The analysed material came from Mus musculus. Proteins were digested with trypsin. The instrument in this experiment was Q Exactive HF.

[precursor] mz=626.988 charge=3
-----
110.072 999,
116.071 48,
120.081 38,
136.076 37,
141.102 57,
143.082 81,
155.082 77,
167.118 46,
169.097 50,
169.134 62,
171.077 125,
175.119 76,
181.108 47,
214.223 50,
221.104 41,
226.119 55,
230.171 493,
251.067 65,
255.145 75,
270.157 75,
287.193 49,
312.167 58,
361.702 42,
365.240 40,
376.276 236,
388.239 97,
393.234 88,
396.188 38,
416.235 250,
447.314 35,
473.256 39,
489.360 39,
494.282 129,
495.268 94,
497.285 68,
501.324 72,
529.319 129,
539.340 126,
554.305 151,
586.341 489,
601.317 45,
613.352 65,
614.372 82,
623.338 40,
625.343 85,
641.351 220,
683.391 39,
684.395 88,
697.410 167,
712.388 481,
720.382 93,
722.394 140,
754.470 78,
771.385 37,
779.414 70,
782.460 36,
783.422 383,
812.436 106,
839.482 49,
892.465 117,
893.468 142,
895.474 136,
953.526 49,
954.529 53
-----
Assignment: [+229.1629]-YTFAAHM[+15.9949]DGTYK[+229.1629]
Reliability: high, 99%
Competing matches: nothing close
PTMs: a TMT 6/10/11-plex tag on the N-terminus, oxidation on M7 and a TMT 6/10/11-plex tag on K12; Elemental formula: C80[13C]8H129N17[15N]2O24S; Theoretical neutral mass: 1877.9388 Da; Matched intensity: 52%; Bonds covered: 9 of 11; Taxon: Mus musculus; Neutral mass: 1877.942 Da
Annotation: 376.276 = y1 | 539.340 = y2 | 697.410 = y4 | 812.436 = y5 | 393.234 = b1 | 494.282 = b2 | 641.351 = b3 | 712.388 = b4 | 783.422 = b5 | 895.474 = y6-CH4SO | 623.338 = b3-H2O | 365.240 = a1 | 613.352 = a3 | 684.395 = a4 | 143.082 = internal AA | 110.072 = immonium H | 120.081 = immonium F | 136.076 = immonium Y | 230.171 = whole tag